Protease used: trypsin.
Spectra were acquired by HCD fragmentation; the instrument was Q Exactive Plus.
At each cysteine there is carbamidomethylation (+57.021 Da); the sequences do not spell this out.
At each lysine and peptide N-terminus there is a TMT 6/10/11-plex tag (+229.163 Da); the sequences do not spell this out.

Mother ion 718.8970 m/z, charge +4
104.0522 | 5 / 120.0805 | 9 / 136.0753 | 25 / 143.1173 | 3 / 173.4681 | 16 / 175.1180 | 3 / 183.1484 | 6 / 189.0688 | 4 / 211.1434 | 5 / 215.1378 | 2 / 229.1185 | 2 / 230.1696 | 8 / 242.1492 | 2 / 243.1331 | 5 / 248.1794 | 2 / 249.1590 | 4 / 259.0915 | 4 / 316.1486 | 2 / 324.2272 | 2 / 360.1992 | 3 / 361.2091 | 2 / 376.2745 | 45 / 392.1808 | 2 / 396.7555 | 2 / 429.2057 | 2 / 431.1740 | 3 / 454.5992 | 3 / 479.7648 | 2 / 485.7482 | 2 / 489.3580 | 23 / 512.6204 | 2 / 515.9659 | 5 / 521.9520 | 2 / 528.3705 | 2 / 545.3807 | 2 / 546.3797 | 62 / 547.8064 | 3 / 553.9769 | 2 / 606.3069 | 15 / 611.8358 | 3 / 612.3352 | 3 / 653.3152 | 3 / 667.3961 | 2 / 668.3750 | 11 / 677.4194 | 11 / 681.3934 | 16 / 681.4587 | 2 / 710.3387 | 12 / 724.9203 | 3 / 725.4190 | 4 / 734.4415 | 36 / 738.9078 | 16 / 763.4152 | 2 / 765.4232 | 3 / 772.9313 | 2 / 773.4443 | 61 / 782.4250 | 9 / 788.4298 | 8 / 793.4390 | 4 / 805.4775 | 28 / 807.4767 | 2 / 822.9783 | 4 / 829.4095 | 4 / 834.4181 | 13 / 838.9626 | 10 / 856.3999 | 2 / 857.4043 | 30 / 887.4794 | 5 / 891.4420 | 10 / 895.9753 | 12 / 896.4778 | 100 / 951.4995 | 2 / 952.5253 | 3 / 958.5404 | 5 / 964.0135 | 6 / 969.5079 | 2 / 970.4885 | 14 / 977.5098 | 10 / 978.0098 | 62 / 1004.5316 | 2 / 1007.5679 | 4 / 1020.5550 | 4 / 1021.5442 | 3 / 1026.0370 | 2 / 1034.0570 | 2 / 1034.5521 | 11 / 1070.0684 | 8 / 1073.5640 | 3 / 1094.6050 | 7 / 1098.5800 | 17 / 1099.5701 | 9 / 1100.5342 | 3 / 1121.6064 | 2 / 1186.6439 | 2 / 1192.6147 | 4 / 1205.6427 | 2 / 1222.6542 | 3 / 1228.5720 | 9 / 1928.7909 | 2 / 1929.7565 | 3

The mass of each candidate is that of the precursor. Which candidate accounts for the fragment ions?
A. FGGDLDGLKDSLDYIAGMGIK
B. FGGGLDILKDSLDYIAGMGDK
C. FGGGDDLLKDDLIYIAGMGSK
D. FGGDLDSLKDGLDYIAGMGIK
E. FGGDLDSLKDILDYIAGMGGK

Best fit: A

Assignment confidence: 99%
Fragment ions: 104.0522: imm M | 120.0805: imm F | 136.0753: imm Y | 189.0688: GM internal | 229.1185: DL internal | 230.1696: cleaved tag | 242.1492: IAG internal | 316.1486: DSL internal | 376.2745: y1 | 392.1808: LDY internal | 431.1740: DSLD internal | 489.3580: y2 | 528.3705: y3-18 | 546.3797: y3 | 606.3069: b4 | 677.4194: y4 | 681.3934: b9^2 | 734.4415: y5 | 738.9078: b10^2 | 782.4250: b11^2 | 805.4775: y6 | 834.4181: b6 | 838.9626: b12^2 | 887.4794: b13-18^2 | 891.4420: b7 | 896.4778: b13^2 | 978.0098: b14^2 | 1004.5316: b8 | 1026.0370: b15-17^2 | 1034.5521: b15^2 | 1070.0684: b16^2 | 1098.5800: b17^2 | 1192.6147: b19^2